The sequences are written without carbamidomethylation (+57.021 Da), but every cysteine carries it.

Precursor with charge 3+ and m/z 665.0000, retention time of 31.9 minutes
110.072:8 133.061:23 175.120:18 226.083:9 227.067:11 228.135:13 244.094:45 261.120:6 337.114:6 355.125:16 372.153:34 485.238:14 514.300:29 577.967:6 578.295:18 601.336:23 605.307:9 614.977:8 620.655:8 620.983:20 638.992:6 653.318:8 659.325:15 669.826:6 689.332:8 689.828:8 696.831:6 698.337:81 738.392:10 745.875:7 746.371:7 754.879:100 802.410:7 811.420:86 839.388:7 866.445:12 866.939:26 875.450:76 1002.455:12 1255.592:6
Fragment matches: immonium H (110.072); y1 (175.120); b2-H2O (226.083); b2-NH3 (227.067); b2 (244.094); b3-NH3 (355.125); b3 (372.153); b4 (485.238); y4 (514.300); y5 (601.336); y10(2+) (605.307); p-NH3(3+) (659.325); y11(2+) (669.826); y12-H2O(2+) (689.332); y12-NH3(2+) (689.828); b12(2+) (696.831); y12(2+) (698.337); y6 (738.392); y13-H2O(2+) (745.875); y13-NH3(2+) (746.371); y13(2+) (754.879); y14-H2O(2+) (802.410); y14(2+) (811.420); y15-H2O(2+) (866.445); y15-NH3(2+) (866.939); y15(2+) (875.450); b11 (1255.592)
Peptide matches:
#1 N(+0.98)QQLLGERGEEHSPLER (80%)
#2 NQ(+0.98)QLLGERGEEHSPLER (15%)
Positional isomers that this scan does not fully resolve.
From protein: Voltage-dependent L-type calcium channel subunit beta-3 (CACNB3, P54284)
Measured neutral mass: 1991.978 Da

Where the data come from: Species sampled: Homo sapiens. Tandem mass spectra were obtained by HCD.